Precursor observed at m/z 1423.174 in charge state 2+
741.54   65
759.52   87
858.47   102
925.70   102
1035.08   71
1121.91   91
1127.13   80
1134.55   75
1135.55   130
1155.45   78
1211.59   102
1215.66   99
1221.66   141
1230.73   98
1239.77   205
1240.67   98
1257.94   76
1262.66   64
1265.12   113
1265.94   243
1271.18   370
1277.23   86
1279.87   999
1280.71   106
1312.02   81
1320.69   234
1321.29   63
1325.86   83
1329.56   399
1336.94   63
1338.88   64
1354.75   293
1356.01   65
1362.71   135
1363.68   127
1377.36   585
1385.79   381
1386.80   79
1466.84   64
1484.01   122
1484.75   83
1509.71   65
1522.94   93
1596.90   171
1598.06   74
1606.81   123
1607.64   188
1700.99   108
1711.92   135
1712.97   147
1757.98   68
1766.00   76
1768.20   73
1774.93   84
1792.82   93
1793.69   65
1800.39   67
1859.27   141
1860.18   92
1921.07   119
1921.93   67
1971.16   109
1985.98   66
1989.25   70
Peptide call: SLDEGQEVEFDLEDGEKGPQAANVVLG
Confidence in the match: 0.99
Next best: -
Share of listed intensity explained: 52%; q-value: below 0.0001
Peak annotations:
ion	m/z
b7-18	741.54
b7	759.52
b8	858.47
y10	925.70
y20-18^2	1035.08
b10	1134.55
a11	1221.66
y13	1239.77
y13 M+1	1240.67
y24^2	1265.94
b24^2	1279.87
b25^2	1329.56
y14	1354.75
b12	1362.71
b12 M+1	1363.68
b26^2	1385.79
y15-17	1466.84
y16	1596.90
y16 M+1	1598.06
b14	1606.81
y17	1711.92
y17 M+1	1712.97
b16	1792.82
b16 M+1	1793.69
b17	1921.07
b17 M+1	1921.93

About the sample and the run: The study covers Bathymodiolus thermophilus and Bathymodiolus azoricus. Recorded for this sample: material: gill tissue. The digestion used trypsin. Low-resolution MS/MS; allow 0.5 m/z on fragment masses.